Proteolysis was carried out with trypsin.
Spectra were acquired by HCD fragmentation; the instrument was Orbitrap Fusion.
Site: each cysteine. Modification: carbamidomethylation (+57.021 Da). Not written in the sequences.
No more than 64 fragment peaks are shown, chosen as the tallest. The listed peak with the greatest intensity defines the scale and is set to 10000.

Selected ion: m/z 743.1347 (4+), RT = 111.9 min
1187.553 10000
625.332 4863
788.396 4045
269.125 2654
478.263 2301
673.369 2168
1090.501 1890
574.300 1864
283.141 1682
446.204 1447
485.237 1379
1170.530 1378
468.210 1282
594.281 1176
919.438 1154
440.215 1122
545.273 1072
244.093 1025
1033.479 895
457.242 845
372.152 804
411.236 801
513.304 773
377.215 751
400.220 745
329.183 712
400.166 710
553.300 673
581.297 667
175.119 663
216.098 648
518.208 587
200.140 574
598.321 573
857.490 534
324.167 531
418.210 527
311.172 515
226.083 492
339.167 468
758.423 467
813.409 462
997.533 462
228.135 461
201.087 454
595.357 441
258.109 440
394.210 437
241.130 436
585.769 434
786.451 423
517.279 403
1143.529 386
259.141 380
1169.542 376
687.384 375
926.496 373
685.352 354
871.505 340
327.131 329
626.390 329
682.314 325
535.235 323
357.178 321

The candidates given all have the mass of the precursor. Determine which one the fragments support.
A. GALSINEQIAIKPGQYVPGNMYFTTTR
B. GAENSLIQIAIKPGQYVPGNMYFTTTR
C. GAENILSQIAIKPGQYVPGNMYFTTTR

C

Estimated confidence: 99%
Labelled peaks:
- 175.119: y1
- 200.140: internal NI-CO
- 201.087: internal AE
- 216.098: internal SQ
- 226.083: internal EN-H2O
- 228.135: internal NI
- 244.093: internal EN
- 258.109: b3
- 259.141: y2-NH3
- 269.125: internal PGN
- 283.141: internal PGQ
- 311.172: internal LSQ-H2O
- 329.183: internal LSQ
- 339.167: internal ENI-H2O
- 357.178: internal ENI
- 372.152: b4
- 377.215: y3
- 400.166: internal PGNM
- 400.220: internal SQIA
- 411.236: internal KPGQ
- 446.204: internal PGQY
- 457.242: a5
- 468.210: b5-NH3
- 478.263: y4
- 485.237: b5
- 545.273: internal PGQYV
- 581.297: b6-NH3
- 585.769: y10-NH3 2+
- 594.281: y10 2+
- 598.321: b6
- 625.332: y5
- 685.352: b7
- 788.396: y6
- 813.409: b8
- 919.438: y7
- 926.496: b9
- 997.533: b10
- 1033.479: y8
- 1090.501: y9
- 1169.542: y10-H2O
- 1170.530: y10-NH3
- 1187.553: y10